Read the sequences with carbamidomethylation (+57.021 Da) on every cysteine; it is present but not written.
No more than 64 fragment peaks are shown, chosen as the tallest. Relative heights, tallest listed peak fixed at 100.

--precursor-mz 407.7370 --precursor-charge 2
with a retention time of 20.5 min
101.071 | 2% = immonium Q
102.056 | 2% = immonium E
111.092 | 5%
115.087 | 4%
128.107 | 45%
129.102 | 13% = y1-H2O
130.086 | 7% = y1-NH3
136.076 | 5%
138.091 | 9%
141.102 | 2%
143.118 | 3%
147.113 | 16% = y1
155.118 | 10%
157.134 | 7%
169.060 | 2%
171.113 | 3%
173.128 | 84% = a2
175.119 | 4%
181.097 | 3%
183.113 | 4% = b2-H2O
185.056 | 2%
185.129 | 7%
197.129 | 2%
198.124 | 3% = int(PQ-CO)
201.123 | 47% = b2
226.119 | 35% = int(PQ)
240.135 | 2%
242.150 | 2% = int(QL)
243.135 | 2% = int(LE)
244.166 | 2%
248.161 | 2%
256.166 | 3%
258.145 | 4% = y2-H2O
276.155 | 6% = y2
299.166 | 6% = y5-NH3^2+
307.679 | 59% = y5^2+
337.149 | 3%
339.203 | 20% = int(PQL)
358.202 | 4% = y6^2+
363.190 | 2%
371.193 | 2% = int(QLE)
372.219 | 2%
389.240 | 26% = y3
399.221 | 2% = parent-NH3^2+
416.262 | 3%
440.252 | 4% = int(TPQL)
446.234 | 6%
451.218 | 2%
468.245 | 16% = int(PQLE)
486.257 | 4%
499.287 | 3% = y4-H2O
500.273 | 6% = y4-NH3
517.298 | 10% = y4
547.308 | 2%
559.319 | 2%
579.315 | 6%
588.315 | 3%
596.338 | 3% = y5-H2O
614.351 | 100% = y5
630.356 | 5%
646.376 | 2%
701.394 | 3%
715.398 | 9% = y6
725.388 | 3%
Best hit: VTPQLEK (prob. 99%)
Elemental formula: C36H63N9O12
Calculated mass: 813.4596 Da
Precursor mass error: -0.2 ppm
Share of listed intensity explained: 75%
Backbone bonds with an ion: 6 of 6
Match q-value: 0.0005
Precursor neutral mass: 813.459 Da
Order not shown by the fragments: none

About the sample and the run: The sample was obtained from Marchantia polymorpha. The study compares Marchantia polymorpha knock-down mutants of the FERONIA homolog (Mpfer-1) and the MARIS homolog (Mpmri-1) with wild-type Tak-1 and Tak-2 by transcriptomics and proteomics. It asks how these cell wall integrity components regulate defense and abscisic acid responses. Digestion protease: trypsin. Mass spectrometer Q Exactive Plus, fragmentation HCD.